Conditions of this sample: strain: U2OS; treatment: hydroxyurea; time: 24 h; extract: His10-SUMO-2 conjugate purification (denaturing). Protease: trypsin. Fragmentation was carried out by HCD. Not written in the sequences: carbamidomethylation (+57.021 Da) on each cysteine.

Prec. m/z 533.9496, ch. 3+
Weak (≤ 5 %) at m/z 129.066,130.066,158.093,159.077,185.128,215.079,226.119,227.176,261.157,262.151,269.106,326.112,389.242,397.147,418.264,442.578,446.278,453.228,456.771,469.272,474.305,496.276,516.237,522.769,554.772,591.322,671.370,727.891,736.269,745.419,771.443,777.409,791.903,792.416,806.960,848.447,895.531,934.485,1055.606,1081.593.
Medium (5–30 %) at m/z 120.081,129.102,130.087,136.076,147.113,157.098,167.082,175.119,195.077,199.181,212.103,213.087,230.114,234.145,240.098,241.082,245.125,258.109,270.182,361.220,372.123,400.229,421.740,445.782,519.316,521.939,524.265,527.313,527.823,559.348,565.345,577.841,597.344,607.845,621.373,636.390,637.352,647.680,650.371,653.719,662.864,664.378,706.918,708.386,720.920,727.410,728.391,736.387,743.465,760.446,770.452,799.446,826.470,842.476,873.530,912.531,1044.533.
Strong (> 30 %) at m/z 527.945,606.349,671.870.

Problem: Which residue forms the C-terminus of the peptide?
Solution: R (arginine).

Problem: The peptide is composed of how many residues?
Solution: Residue count: 13.

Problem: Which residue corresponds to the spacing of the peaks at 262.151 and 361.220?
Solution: Gap of 99.069 observed, consistent with residue mass 99.068 for valine (V).

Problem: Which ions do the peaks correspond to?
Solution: {"y1": 175.12, "y2": 262.15, "y3": 361.22, "y4": 474.31, "y5": 621.37, "y6^2": 389.24, "y7^2": 445.78, "y8^2": 527.31, "y9^2": 577.84, "y10^2": 606.35, "y11^2": 671.87, "y12^2": 736.39, "b2": 258.11, "y1-NH3": 158.09, "y2-NH3": 245.13, "y6-NH3": 760.45, "y7-NH3": 873.53, "y10-H2O^2": 597.34, "y11-H2O^2": 662.86, "b2-H2O": 240.10, "b2-NH3": 241.08, "b3-NH3": 372.12, "b9-H2O^2": 554.77, "a2": 230.11, "precursor-H2O^3": 527.95, "int(GT)": 159.08, "imm. F": 120.08, "imm. Y": 136.08}

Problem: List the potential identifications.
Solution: QEMGTYLRFIVSR
Confidence: secure